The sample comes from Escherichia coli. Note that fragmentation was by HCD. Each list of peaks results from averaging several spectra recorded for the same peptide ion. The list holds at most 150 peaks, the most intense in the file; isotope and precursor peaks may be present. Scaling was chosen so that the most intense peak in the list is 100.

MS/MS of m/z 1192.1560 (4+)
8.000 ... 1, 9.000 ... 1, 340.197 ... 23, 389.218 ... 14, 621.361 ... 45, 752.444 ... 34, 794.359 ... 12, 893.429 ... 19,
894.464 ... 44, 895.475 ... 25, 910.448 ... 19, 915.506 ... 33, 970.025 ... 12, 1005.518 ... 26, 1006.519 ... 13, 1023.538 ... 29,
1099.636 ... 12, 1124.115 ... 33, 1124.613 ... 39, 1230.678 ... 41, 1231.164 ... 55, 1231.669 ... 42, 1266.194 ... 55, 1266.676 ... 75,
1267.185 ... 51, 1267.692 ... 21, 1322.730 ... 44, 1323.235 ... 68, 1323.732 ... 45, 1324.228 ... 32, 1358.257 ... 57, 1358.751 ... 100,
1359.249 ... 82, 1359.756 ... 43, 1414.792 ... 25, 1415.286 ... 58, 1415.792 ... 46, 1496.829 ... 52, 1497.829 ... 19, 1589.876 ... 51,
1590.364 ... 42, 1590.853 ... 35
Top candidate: QIFMQYVLPNKLLWYIAIANVFVYLLRYGILDWSPTYLK (strong)
PTMs: none
Formula: C236H350N50O53S
Monoisotopic mass: 4764.5950 Da
Bond coverage: 11 of 38
Order not fixed by the main ion series: Q1-F3, M4-V7, P9-Y15, N20-V21, F22-D32, W33-S34, P35-K39
Peak labels: 340.197 -> internal PNK | 389.218 -> b3 | 621.361 -> y5 | 752.444 -> internal PNKLLW | 794.359 -> b6-NH3 | 893.429 -> b7-NH3 | 894.464 -> y7 | 895.475 -> y7 isotope | 910.448 -> b7 | 1005.518 -> b8-H2O | 1006.519 -> b8-H2O isotope | 1023.538 -> b8 | 1124.115 -> y18 2+ | 1124.613 -> y18 2+ isotope | 1230.678 -> y20 2+ | 1231.164 -> y20 2+ isotope | 1231.669 -> y20 2+ 2nd isotope | 1266.194 -> y21 2+ | 1266.676 -> y21 2+ isotope | 1267.185 -> y21 2+ 2nd isotope | 1267.692 -> y21 2+ 3rd isotope | 1322.730 -> y22 2+ | 1323.235 -> y22 2+ isotope | 1323.732 -> y22 2+ 2nd isotope | 1324.228 -> y22 2+ 3rd isotope | 1358.257 -> y23 2+ | 1358.751 -> y23 2+ isotope | 1359.249 -> y23 2+ 2nd isotope | 1359.756 -> y23 2+ 3rd isotope | 1414.792 -> y24 2+ | 1415.286 -> y24 2+ isotope | 1415.792 -> y24 2+ 2nd isotope